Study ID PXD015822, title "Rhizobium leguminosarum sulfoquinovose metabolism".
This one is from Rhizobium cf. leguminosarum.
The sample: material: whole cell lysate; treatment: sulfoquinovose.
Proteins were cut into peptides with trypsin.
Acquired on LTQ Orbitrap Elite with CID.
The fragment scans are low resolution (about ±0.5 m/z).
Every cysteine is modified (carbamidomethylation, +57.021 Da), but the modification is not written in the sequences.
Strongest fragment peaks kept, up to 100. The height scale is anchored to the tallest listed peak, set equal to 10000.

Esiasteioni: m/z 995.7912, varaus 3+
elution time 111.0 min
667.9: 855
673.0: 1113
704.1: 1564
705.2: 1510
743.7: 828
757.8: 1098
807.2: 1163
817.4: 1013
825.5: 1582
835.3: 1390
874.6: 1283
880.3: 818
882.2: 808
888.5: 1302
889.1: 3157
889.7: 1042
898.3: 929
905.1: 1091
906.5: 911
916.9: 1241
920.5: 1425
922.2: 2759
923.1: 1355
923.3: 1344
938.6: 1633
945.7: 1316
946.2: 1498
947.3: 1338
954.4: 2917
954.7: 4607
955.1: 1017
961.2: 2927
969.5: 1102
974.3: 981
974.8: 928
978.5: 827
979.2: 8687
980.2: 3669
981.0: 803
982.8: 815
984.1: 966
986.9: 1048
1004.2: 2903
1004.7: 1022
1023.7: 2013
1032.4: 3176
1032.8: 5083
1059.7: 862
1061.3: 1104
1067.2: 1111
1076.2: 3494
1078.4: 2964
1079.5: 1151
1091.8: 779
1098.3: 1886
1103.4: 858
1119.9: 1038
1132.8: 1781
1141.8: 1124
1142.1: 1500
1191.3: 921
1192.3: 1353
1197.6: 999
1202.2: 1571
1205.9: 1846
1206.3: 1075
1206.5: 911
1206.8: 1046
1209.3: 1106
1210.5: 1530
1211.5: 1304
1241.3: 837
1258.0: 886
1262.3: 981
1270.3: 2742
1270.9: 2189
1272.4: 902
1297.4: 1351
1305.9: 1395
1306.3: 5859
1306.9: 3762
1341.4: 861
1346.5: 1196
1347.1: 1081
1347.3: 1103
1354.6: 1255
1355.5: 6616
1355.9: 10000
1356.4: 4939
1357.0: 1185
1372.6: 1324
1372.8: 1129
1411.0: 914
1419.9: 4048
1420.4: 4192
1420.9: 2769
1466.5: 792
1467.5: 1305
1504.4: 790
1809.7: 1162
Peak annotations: [(1355.9, "b25^2"), (979.2, "y9"), (1306.3, "b24^2"), (1032.8, "b19^2"), (954.7, "b17^2"), (1420.4, "b26^2"), (980.2, "y9+i"), (1076.2, "b20^2"), (889.1, "b16^2"), (1078.4, "y10"), (922.2, "y8"), (1270.3, "b23^2"), (1098.3, "b10"), (1205.9, "b22^2"), (704.1, "y6"), (835.3, "y7"), (923.1, "y8+i"), (1192.3, "y11-NH3"), (1372.6, "y12"), (807.2, "b15^2"), (1079.5, "y10+i"), (1209.3, "y11"), (1466.5, "b14")]
Top hit: GLVNGEYDHLPEAAFYMVGSMEEAVEK
Conf.: firm
Formula: C132H197N31O44S2 | Monoisotopic mass: 2984.3572 Da | Precursor error: -1.8 ppm | Matched intensity: 39% | Backbone bonds with an ion: 14 of 26